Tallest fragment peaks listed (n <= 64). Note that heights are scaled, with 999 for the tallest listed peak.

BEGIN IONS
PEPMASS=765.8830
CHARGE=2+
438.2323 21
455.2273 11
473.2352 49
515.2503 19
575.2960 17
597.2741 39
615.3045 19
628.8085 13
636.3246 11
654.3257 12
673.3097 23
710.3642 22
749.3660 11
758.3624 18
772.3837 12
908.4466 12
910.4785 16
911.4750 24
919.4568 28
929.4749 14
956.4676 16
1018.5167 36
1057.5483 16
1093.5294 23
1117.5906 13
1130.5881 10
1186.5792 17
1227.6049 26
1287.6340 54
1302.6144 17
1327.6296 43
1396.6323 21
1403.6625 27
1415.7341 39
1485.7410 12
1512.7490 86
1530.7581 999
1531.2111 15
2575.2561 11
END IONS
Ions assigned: none made
Best hit: none found

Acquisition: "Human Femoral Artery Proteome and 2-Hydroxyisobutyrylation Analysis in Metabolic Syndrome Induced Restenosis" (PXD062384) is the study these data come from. Source species: Homo sapiens. The protease used was trypsin. Data acquired on timsTOF Pro. Peaks come from MaxQuant's processed lists, in which most multiply charged fragments are given as 1+.